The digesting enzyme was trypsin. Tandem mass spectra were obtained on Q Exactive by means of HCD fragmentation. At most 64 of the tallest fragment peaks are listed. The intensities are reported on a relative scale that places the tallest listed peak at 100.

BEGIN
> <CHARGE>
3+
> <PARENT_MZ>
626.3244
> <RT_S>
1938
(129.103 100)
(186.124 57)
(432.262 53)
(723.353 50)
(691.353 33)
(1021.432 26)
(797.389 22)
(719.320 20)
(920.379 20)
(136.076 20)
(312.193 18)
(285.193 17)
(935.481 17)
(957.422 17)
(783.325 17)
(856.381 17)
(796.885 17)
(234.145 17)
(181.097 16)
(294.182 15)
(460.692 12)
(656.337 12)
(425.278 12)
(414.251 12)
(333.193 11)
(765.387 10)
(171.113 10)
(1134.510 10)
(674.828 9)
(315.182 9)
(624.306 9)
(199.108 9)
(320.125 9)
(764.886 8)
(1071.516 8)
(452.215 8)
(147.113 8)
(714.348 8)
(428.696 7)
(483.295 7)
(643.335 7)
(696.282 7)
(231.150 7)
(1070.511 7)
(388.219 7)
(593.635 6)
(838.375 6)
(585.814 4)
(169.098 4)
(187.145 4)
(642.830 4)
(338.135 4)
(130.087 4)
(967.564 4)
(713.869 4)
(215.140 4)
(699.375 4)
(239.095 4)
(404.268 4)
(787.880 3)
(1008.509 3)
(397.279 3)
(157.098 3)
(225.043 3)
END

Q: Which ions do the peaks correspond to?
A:
ion	m/z
y1	147.113
y2	234.145
y4	452.215
y6	696.282
y7	783.325
y8	920.379
y8++	460.692
y9	1021.432
y10	1134.510
y11++	624.306
y12++	674.828
y13++	723.353
y14++	796.885
b2	157.098
b3	285.193
b4	432.262
y1-NH3	130.087
y4-CH4SO	388.219
y7-CH4SO	719.320
y8-CH4SO	856.381
y8-CH4SO++	428.696
y10-CH4SO	1070.511
y12-CH4SO++	642.830
y13-CH4SO++	691.353
y13-H2O++	714.348
y14-CH4SO++	764.886
y14-H2O++	787.880
b4-H2O	414.251
a2	129.103
a4	404.268
int PT-CO	171.113
int PT-H2O	181.097
int GK	186.124
int TL-CO	187.145
int PT	199.108
int TL	215.140
int PTL-H2O	294.182
int PTL	312.193
int GKF	333.193
int PTLL	425.278
y14-CH4SO++ iso1	765.387
y14++ iso1	797.389
y10-CH4SO iso1	1071.516

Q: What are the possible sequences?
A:
  VGKFPTLLTHSEDM[Oxidation]ASK: confident